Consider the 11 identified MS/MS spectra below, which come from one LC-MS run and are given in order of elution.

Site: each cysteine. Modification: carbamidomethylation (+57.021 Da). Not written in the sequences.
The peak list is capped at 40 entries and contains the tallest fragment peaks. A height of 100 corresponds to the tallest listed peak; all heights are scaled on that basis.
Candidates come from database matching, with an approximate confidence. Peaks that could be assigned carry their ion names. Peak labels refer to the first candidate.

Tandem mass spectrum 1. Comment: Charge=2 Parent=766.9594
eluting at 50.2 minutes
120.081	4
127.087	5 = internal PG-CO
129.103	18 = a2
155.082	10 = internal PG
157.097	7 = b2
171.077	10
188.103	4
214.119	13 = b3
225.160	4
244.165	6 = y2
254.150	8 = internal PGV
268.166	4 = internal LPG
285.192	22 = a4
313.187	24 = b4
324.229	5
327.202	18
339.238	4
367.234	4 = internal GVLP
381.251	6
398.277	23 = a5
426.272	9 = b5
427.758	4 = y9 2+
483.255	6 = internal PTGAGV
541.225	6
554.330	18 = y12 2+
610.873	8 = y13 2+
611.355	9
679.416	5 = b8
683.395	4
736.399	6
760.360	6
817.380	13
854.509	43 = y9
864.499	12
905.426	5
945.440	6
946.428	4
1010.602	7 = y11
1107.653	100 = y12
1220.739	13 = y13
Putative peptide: GVGVLPGVPTGAGVKPK
Assignment confidence: 90%
Runners-up: none
Molecular formula: C70H121N19O19
Theoretical neutral mass: 1531.9086 Da
Explained intensity: 74%
Source protein: Elastin (ELN, P15502)

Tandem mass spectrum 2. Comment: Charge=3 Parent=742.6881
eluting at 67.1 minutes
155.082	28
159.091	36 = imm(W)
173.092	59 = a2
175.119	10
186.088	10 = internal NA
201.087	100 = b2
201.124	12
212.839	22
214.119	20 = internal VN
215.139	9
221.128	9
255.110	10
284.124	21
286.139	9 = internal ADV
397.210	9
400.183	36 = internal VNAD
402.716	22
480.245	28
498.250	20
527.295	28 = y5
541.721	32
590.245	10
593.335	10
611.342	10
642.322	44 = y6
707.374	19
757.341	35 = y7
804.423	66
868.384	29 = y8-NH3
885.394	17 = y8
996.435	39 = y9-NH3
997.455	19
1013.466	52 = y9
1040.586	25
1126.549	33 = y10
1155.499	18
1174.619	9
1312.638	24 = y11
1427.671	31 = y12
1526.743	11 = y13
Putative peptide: AEVNADVVDWIQQDDGSVHK isolated at M+1
Assignment confidence: 90%
Runners-up: none
Molecular formula: C95H145N27O35
Theoretical neutral mass: 2224.0396 Da
Explained intensity: 59%
Source protein: Protein-glutamine gamma-glutamyltransferase 2 (TGM2, P21980)

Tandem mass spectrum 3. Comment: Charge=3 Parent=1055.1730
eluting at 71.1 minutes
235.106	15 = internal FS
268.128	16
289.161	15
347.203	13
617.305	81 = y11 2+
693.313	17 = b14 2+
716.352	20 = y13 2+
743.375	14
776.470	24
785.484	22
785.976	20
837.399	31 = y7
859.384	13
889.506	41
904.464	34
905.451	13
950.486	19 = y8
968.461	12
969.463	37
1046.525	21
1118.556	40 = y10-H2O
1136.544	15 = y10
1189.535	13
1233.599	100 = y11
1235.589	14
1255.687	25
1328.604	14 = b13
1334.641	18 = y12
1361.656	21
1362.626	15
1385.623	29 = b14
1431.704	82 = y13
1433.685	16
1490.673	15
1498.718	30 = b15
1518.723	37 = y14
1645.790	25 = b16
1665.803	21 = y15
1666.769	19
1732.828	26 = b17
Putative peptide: SLTNAASTHTTNEGIFSPTPGELGFSSFHR
Assignment confidence: 90%
Runners-up: none
Molecular formula: C138H207N39O47
Theoretical neutral mass: 3162.5007 Da
Explained intensity: 59%
Source protein: Basement membrane-specific heparan sulfate proteoglycan core protein (HSPG2, P98160)

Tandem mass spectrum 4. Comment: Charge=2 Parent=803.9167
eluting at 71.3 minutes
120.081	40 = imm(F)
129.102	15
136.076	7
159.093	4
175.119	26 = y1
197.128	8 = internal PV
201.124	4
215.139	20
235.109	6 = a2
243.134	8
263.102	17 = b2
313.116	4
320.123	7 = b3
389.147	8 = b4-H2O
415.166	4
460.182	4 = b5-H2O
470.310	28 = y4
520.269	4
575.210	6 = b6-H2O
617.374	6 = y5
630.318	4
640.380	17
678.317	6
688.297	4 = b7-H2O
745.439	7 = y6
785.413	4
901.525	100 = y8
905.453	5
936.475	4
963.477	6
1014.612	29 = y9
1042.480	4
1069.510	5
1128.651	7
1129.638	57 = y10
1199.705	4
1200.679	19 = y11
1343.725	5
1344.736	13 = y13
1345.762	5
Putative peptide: FDGSAN(+0.98)LVGQFPVVR
Assignment confidence: 99%
Runners-up: none
Molecular formula: C73H111N19O22
Theoretical neutral mass: 1605.8151 Da
Explained intensity: 73%
Source protein: Collagen alpha-3(VI) chain (COL6A3, P12111)

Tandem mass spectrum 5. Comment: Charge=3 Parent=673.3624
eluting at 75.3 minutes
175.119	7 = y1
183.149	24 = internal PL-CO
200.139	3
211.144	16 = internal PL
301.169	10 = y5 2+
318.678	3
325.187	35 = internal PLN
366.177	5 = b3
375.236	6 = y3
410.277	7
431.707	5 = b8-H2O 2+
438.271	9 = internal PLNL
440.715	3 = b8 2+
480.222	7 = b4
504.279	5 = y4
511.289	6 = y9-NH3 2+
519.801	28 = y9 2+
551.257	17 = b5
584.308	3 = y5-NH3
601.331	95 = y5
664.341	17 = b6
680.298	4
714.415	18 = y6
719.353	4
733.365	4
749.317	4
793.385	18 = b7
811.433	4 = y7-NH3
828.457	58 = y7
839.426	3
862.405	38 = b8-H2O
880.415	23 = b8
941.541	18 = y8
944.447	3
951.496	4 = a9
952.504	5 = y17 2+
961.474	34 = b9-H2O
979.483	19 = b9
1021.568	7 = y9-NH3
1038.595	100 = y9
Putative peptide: LDHNALESVPLNLPESLR isolated at M+1
Assignment confidence: 90%
Runners-up: none
Molecular formula: C88H145N25O29
Theoretical neutral mass: 2016.0640 Da
Explained intensity: 95%
Source protein: Mimecan (OGN, P20774)

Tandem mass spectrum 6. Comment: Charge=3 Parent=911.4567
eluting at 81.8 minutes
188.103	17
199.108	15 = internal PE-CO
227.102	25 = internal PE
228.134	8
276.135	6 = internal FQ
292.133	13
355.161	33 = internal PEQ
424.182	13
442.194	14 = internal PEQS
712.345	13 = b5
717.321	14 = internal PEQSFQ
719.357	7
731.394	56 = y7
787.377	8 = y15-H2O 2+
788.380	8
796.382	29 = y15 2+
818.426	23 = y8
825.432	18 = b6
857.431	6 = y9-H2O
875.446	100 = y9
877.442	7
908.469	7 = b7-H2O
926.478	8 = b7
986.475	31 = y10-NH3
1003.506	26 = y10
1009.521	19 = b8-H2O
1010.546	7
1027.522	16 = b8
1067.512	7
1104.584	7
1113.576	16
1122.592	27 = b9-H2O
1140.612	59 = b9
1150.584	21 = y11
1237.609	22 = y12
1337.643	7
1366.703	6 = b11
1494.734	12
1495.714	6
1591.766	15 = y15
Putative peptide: KYSFWLTTIPEQSFQGSPSADTLK isolated at M+1
Assignment confidence: 90%
Runners-up: none
Molecular formula: C126H187N29O39
Theoretical neutral mass: 2730.3541 Da
Explained intensity: 82%
Source protein: Collagen alpha-2(IV) chain (COL4A2, P08572)

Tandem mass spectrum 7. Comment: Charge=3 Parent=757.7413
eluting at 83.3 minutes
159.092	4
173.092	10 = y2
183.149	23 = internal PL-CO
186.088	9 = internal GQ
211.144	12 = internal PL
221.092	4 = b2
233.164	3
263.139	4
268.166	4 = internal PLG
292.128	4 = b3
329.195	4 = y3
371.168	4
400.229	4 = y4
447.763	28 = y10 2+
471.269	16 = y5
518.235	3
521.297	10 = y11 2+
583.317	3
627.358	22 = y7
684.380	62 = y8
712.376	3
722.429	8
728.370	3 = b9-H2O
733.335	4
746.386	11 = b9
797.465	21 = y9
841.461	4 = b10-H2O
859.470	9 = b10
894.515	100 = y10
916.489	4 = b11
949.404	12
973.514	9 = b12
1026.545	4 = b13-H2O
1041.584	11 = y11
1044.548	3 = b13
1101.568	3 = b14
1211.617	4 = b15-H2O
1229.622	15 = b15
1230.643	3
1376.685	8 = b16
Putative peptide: YGAAGLGGVLGGAGQFPLGGVAARPG isolated at M+1
Assignment confidence: 90%
Runners-up: none
Molecular formula: C102H160N30O29
Theoretical neutral mass: 2269.1967 Da
Explained intensity: 89%
Source protein: Elastin (ELN, P15502)

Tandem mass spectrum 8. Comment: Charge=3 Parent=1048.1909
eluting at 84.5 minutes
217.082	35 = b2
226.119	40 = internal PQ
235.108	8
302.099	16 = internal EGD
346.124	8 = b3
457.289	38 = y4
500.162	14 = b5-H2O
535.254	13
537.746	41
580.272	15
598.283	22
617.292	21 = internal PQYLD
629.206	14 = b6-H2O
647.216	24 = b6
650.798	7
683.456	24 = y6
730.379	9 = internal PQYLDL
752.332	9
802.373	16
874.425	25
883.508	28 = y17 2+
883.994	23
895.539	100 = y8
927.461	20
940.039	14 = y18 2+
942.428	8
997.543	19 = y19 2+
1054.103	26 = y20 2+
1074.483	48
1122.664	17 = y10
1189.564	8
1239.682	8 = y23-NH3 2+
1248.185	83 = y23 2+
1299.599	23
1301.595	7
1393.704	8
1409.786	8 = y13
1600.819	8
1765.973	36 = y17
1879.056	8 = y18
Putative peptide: SEEGDEPQYLDLPSTATSVNIPDLLPGRK isolated at M+1
Assignment confidence: 90%
Runners-up: none
Molecular formula: C136H217N35O50
Theoretical neutral mass: 3140.5514 Da
Explained intensity: 66%
Source protein: Fibronectin (FN1, P02751)

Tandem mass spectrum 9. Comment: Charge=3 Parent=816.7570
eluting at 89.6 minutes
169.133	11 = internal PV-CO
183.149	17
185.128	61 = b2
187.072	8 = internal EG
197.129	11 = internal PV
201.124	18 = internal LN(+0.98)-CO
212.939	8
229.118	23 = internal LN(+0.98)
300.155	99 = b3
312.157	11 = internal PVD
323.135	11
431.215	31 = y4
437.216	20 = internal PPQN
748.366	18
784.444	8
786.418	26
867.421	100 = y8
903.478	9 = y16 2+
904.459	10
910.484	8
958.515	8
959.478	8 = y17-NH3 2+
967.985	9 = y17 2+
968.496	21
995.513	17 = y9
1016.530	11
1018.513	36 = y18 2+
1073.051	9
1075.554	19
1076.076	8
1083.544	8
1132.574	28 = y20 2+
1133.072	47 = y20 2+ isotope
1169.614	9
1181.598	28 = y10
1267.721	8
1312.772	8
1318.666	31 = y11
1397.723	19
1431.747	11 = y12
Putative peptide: ALN(+0.98)LTEGFAVLHWKPPQNPVDT
Assignment confidence: 99%
Runners-up: none
Molecular formula: C113H170N28O33
Theoretical neutral mass: 2447.2485 Da
Explained intensity: 72%
Source protein: Tenascin-X (TNXB, P22105)

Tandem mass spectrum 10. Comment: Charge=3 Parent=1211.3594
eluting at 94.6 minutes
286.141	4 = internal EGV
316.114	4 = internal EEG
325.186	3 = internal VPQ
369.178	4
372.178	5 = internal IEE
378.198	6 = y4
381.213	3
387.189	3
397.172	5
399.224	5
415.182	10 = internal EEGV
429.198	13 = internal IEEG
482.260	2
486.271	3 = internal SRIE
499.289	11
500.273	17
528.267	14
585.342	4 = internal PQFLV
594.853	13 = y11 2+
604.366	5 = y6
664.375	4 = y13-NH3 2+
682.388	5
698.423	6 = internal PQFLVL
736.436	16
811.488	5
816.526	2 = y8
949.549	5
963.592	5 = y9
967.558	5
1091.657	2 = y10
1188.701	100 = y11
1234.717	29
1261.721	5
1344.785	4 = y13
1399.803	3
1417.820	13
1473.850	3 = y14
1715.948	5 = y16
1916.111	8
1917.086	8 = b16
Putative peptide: LEYVSRNIFKRPLGSRIEEGVPQFLVLISSGK
Assignment confidence: 90%
Runners-up: none
Molecular formula: C166H271N45O46
Theoretical neutral mass: 3631.0250 Da
Explained intensity: 57%
Source protein: Collagen alpha-3(VI) chain (COL6A3, P12111)

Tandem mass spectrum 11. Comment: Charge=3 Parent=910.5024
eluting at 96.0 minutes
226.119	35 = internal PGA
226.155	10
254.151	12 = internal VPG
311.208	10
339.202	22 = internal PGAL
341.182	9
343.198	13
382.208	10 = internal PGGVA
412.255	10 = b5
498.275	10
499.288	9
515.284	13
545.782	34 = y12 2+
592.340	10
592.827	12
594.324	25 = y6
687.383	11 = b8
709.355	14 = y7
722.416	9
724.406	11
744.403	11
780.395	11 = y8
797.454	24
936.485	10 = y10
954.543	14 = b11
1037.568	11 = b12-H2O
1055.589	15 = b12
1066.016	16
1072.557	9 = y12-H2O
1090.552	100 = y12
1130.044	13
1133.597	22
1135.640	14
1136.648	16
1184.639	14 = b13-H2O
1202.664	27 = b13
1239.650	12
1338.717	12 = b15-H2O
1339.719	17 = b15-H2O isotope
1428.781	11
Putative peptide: LGAGLGAFPAVTFPGALVPGGVADAAAAYK
Assignment confidence: 90%
Runners-up: none
Molecular formula: C128H197N31O35
Theoretical neutral mass: 2728.4588 Da
Explained intensity: 62%
Source protein: Elastin (ELN, P15502)

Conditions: This one is from Homo sapiens. The sample: material: lung tissue; clinical group: adjacent non-malignant lung tissue; method: nanoLC-MS/MS, Q Exactive Plus, data-dependent, label-free. Tandem mass spectra were obtained by HCD.